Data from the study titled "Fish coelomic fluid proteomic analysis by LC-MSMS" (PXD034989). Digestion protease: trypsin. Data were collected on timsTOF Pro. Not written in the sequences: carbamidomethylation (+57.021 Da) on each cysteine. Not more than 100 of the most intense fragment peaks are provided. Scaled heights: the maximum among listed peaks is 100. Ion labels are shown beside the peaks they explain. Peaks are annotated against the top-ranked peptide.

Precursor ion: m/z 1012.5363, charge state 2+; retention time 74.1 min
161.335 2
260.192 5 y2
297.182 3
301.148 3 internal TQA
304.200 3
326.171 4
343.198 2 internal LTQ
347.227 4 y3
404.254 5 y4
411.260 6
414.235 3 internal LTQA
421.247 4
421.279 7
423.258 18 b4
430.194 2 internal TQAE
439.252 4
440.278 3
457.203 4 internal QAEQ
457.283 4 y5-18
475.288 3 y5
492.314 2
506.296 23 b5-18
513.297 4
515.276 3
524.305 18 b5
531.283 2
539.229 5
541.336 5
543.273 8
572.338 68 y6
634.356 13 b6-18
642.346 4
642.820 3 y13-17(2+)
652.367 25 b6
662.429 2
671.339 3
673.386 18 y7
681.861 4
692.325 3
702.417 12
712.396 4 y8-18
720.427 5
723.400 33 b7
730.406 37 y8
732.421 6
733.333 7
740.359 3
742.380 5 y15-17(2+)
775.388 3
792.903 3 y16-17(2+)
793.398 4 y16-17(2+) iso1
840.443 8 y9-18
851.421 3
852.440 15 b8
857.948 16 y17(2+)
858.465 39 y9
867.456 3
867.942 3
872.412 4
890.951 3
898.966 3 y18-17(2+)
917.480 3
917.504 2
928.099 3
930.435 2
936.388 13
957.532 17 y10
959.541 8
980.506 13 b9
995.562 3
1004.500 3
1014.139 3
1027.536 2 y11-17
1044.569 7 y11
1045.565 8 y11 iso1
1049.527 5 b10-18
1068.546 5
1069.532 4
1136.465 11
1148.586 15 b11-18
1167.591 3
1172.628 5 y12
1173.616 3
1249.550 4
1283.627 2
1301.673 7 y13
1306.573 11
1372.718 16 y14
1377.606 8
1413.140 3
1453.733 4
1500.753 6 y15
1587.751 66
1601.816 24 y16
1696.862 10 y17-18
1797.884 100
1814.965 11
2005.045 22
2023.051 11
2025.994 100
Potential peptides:
* [-17.0265]-QVVLTQAEQSVQGTPAGSLK - almost certain, 99%
Calculated monoisotopic mass: 2023.0586 Da; Matched intensity: 49%; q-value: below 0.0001; Observed mass: 2023.058 Da; Stretches of unproven order: Q1-V3, L19-K20
Probably co-isolated: EVPLPIAGIEAGM[+15.9949]CGPDGVK, charge 2, m/z 1013.50; its peaks: b3 326.171, b4 439.252, y5 515.276, b7 720.427, y9 936.388, y11 1136.465, y12 1249.550, y13 1306.573, y14 1377.606, y16 1587.751, y18 1797.884